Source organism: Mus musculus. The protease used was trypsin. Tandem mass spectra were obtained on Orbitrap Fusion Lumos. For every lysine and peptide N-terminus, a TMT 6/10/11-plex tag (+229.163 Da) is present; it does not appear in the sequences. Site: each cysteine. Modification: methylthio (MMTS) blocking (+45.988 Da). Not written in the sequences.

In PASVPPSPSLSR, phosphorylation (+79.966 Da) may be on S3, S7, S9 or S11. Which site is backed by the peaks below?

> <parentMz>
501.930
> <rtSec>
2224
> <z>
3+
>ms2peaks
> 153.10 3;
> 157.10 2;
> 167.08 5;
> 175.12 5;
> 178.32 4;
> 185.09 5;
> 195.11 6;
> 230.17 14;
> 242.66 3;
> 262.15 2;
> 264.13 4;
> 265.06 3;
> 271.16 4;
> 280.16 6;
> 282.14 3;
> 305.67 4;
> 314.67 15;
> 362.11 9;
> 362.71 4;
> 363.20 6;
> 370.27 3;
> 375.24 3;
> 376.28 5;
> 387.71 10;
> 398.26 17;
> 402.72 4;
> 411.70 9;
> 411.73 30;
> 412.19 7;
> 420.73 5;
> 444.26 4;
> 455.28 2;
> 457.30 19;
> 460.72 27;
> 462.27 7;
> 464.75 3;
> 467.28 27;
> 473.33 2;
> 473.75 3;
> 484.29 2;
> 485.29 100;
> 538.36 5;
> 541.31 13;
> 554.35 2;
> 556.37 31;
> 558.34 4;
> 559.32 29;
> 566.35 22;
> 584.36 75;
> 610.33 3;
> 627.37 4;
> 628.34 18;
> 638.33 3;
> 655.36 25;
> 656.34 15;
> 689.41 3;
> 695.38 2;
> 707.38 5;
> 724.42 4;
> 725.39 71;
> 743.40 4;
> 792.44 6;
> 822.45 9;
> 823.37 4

Take y5^2+ at 280.16, y4 at 462.27 and y5 at 559.32: this evidence fits S7 and not S9. Localization to S7 is in line with y8^2+ at 460.72, b3 at 485.29 and b4 at 584.36; localization to S3 is not. y5^2+ at 280.16, y4 at 462.27 and y5 at 559.32 can be matched with the modification on S7, but not with it on S11. It is on S7, making the peptide PASVPPS(ph)PSLSR.

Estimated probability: 98%
Peak assignments:
- b3, 485.29
- b4, 584.36
- y7-H3PO4, 725.39
- a4, 556.37
- y8-H3PO4^2+, 411.73
- y5, 559.32
- y8^2+, 460.72
- b3-H2O, 467.28
- b4-H2O, 566.35
- a3, 457.30
- y6-H3PO4, 628.34
- b2, 398.26
- y6-H3PO4^2+, 314.67
- tag ion, 230.17
- y5-H2O, 541.31
- y8-H3PO4, 822.45
- PPS(ph) internal, 362.11
- y4, 462.27
- y7^2+, 412.19
- PP internal, 195.11
- y7-H3PO4^2+, 363.20
- y5^2+, 280.16
- PS internal, 185.09
- y1, 175.12
- PS-H2O internal, 167.08
- y5-H2O^2+, 271.16
- y4-H2O, 444.26
- y7, 823.37
- y3, 375.24
- PS(ph) internal, 265.06
- a2, 370.27
- PS-CO internal, 157.10
- y2, 262.15